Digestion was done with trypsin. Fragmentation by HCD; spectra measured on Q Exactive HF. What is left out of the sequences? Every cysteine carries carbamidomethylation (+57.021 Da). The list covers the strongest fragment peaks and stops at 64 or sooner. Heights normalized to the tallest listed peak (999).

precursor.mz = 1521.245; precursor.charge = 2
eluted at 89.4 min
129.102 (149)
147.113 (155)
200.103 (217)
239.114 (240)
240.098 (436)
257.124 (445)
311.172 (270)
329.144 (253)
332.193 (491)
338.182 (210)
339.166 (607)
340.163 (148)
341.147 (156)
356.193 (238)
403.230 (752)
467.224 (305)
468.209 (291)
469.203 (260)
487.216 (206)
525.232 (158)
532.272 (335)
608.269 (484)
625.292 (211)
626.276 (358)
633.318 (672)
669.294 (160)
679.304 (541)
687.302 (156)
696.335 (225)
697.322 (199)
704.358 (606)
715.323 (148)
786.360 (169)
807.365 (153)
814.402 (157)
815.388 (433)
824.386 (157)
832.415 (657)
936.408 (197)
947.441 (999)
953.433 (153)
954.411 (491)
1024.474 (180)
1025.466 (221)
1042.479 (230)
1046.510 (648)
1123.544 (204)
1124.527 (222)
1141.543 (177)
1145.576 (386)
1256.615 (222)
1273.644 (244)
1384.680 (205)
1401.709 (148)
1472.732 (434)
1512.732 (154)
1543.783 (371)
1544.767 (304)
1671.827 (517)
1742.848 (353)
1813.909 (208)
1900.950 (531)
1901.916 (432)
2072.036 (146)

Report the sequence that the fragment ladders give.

The 2+ precursor at m/z 1521.245 corresponds to a neutral mass of 3040.475 Da.

From a start of water plus a proton (19.018), the y ions read from the C-terminal end:
y1 147.113: +128.095 = K
y3 332.193: +185.080 = a gap that could be A + N, or G + Q
y4 403.230: +71.037 = A
y5 532.272: +129.042 = E
y6 633.318: +101.046 = T
y7 704.358: +71.040 = A
y8 832.415: +128.057 = Q
y9 947.441: +115.026 = D
y10 1046.510: +99.069 = V
y11 1145.576: +99.066 = V
y12 1273.644: +128.068 = Q
y13 1401.709: +128.065 = Q
y14 1472.732: +71.023 = A
y15 1543.783: +71.051 = A
y ion 1671.827: +128.044 = a gap that could be Q, or A + G
y ion 1813.909: +142.082 = a gap consistent with A + A
y ion 1900.950: +87.041 = S
From the last y ion to the whole peptide (MH+): 1140.53 = residues left unassigned

b ions, from the N-terminus, starting at a proton (1.007):
b2 257.124: +256.117 = a gap consistent with Q + Q
b3 356.193: +99.069 = V
b ion 1042.479: +686.286 = residues left unassigned
b ion 1141.543: +99.064 = V

So far the sequence reads [256.117]V[686.286]VS[142.082][128.044]AAQQVVDQATEA[185.080]K, with masses in place of the unread parts.

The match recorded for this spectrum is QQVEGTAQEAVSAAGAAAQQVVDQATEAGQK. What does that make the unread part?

Gap 256.117 -> QQ (256.117)
Gap 686.286 -> EGTAQEA (686.287)
Gap 142.082 -> AA (142.074)
Gap 128.044 -> GA (128.059)
Gap 185.080 -> GQ (185.080)
The whole peptide comes to 3040.470 Da, against 3040.475 measured.

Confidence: confident
Ion assignments:
y1-H2O	129.102
y1	147.113
AQ internal	200.103
b2-H2O	239.114
b2-NH3	240.098
b2	257.124
AQE internal	329.144
y3	332.193
b3-H2O	338.182
b3-NH3	339.166
b3	356.193
y4	403.230
b4-H2O	467.224
b4-NH3	468.209
b5-NH3	525.232
y5	532.272
b6-H2O	625.292
b6-NH3	626.276
y6	633.318
b7-H2O	696.335
y7	704.358
y8-H2O	814.402
y8-NH3	815.388
b8-H2O	824.386
y8	832.415
y9	947.441
b9-H2O	953.433
b9-NH3	954.411
b10-H2O	1024.474
b10	1042.479
y10	1046.510
b11-H2O	1123.544
b11-NH3	1124.527
b11	1141.543
y11	1145.576
y12-NH3	1256.615
y12	1273.644
y13-NH3	1384.680
y13	1401.709
y14	1472.732
p-NH3^2	1512.732
y15	1543.783
y17	1671.827
y19	1813.909
y20	1900.950